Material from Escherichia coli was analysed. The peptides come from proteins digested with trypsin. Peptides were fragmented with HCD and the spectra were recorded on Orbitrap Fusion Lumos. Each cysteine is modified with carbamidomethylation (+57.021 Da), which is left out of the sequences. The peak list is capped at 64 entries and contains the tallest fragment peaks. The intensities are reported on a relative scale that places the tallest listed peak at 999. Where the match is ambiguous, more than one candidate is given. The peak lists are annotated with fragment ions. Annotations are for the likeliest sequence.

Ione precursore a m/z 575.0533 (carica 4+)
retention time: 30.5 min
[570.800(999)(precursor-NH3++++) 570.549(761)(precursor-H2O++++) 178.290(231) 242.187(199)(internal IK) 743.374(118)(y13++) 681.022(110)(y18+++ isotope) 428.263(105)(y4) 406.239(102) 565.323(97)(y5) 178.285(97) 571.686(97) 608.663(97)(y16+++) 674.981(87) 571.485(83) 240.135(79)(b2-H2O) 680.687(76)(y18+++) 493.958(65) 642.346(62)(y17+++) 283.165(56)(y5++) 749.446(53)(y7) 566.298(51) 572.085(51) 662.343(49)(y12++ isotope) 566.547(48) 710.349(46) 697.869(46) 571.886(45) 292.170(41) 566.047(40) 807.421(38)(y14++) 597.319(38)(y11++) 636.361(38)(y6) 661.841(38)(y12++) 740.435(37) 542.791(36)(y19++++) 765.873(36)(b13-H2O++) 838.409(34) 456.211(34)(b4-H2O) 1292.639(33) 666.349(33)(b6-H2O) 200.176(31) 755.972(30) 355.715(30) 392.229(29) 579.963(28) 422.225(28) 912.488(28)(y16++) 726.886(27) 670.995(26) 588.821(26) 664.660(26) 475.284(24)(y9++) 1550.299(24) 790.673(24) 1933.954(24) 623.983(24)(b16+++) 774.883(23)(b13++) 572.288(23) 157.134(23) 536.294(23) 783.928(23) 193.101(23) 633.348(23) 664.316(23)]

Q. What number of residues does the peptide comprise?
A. It contains 20 residues.

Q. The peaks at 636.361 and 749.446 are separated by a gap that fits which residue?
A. With a residue mass of 113.084, leucine or isoleucine (L/I) matches the gap of 113.085.

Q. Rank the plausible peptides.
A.
1. EKDTPIKYEDETVLAHGPVR	99%